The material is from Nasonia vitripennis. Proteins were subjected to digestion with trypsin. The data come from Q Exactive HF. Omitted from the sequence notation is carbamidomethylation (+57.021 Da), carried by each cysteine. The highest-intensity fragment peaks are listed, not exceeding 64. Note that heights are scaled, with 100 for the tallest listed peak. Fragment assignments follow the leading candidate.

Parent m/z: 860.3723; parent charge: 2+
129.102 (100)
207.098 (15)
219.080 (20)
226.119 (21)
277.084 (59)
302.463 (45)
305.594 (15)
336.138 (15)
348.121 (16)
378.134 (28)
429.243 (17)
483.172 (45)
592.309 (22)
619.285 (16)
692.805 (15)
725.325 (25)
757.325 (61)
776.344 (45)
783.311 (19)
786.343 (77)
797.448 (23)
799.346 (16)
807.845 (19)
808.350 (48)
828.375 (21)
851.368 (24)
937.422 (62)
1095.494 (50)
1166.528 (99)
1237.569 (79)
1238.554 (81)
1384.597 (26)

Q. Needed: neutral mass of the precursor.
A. First m/z − 1.00728, then × 2: 1718.730 Da.

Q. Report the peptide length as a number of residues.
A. 16 residues long.

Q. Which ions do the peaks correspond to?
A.
1166.528 → b11
1237.569 → b12
937.422 → b8
757.325 → b14 2+
277.084 → internal M[Oxidation]E
1095.494 → b10
483.172 → y4
378.134 → internal M[Oxidation]ET
1384.597 → b13
851.368 → precursor-H2O 2+
592.309 → b5
226.119 → b2-H2O
828.375 → precursor-CH4SO 2+
219.080 → internal AM[Oxidation]
783.311 → y8
807.845 → b15 2+
429.243 → b4
348.121 → internal AM[Oxidation]E
799.346 → b15-NH3 2+
619.285 → b12 2+
336.138 → y3
692.805 → b13 2+
207.098 → y2

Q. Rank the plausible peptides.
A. {"DKGKYSEESAAAM[Oxidation]ETS": 0.98}

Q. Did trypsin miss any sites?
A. The sequence shows 2: after K2 and K4.

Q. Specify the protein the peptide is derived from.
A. KOW domain-containing protein (100119535, A0A7M7G558), residues 133 to 148.